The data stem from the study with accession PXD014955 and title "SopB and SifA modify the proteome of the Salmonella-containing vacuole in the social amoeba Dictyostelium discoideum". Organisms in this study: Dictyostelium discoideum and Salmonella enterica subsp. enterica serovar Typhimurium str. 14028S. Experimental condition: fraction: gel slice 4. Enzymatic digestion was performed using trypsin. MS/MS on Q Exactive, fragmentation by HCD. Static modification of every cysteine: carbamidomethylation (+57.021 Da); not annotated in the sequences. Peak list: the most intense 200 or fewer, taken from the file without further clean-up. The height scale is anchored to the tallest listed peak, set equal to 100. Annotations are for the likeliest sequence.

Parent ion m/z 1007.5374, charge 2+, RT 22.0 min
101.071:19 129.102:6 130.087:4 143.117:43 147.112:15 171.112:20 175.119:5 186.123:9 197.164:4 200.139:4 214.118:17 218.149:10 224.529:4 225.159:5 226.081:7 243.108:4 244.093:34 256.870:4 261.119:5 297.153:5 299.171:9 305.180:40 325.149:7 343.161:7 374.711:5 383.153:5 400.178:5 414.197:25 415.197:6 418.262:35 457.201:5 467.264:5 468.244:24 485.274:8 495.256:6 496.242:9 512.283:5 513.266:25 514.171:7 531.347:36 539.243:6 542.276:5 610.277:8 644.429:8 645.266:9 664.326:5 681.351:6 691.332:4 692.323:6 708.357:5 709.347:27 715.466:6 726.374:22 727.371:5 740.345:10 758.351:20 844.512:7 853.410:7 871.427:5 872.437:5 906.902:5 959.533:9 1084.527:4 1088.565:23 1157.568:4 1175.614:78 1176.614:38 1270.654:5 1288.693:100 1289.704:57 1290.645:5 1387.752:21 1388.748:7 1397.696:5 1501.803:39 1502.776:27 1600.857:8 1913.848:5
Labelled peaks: 147.11 -> y1 +K | 218.15 -> y2 +A | 305.18 -> y3 +S | 418.26 -> y4 +L | 531.35 -> y5 +L | 644.43 -> y6 +L | 715.47 -> y7 +A | 844.51 -> y8 +E | 959.53 -> y9 +D | 1088.57 -> y10 +E | 1175.61 -> y11 +S | 1288.69 -> y12 +L | 1387.75 -> y13 +V | 1501.80 -> y14 +N | 1600.86 -> y15 +V | 171.11 -> b2 +GI | 299.17 -> b3 +Q | 414.20 -> b4 +N[Deamidated] | 513.27 -> b5 +V | 726.37 -> b7 +NV | 129.10 -> y1-H2O | 130.09 -> y1-NH3 | 200.14 -> y2-H2O | 495.26 -> b5-H2O | 496.24 -> b5-NH3 | 610.28 -> b6-NH3 | 708.36 -> b7-H2O | 709.35 -> b7-NH3 | 143.12 -> a2 | 186.12 -> int(VN-CO) | 214.12 -> int(VN) | 244.09 -> int(QN[Deamidated]) | 343.16 -> int(QN[Deamidated]V) | 457.20 -> int(QN[Deamidated]VN) | 101.07 -> imm. Q | 415.20 -> b4+i | 727.37 -> b7+i | 1176.61 -> y11+i | 1289.70 -> y12+i | 1388.75 -> y13+i
Best match: GIQN[Deamidated]VNVLSEDEALLLSAK
Confidence: leaning
Competing matches: GIQ[Deamidated]NVNVLSEDEALLLSAK - doubtful
The doubt is over which residue is modified.
Protein: Major vault protein beta (mvpB, P54659)
Taxon: Dictyostelium discoideum